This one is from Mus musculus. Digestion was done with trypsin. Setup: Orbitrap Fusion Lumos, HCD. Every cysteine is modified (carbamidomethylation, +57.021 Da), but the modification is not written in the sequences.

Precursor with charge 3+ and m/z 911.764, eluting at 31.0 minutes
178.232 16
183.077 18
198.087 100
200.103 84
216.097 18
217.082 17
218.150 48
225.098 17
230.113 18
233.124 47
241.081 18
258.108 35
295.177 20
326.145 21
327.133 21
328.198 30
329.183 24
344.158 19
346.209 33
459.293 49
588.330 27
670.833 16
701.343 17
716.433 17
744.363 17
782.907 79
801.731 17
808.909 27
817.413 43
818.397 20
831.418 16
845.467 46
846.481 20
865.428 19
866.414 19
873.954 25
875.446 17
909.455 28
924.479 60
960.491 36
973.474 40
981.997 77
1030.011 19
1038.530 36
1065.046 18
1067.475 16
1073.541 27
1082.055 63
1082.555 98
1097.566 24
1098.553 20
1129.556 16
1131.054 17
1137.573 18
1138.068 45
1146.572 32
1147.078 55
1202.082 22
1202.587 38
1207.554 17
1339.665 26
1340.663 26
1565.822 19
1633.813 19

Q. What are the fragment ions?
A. 218.150 y2, 346.209 y3, 459.293 y4, 588.330 y5, 716.433 y6, 845.467 y7, 960.491 y8, 1097.566 y9, 1339.665 y11, 782.907 y13++, 866.414 y14++, 973.474 y16++, 1131.054 y19++, 216.097 b3, 344.158 b4, 328.198 y3-H2O, 329.183 y3-NH3, 1633.813 y14-H3PO4, 817.413 y14-H3PO4++, 873.954 y15-H3PO4++, 924.479 y16-H3PO4++, 981.997 y17-H3PO4++, 1038.530 y18-H3PO4++, 1082.055 y19-H3PO4++, 1146.572 y20-H3PO4++, 198.087 b3-H2O, 326.145 b4-H2O, 327.133 b4-NH3, 200.103 internal-AQ, 217.082 internal-ES, 230.113 internal-QE-CO, 258.108 internal-QE, 1082.555 y19-H3PO4++ isotope, 1147.078 y20-H3PO4++ isotope, 1340.663 y11 isotope

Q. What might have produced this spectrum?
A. GSAQESLDTIS[Phospho]PKNQHDEKELQAK
Confidence in the match: 99%

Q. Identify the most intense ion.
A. The signal at m/z 198.087 corresponds to b3-H2O, namely the first 3 residues (GSA), charge 1+ after loss of water.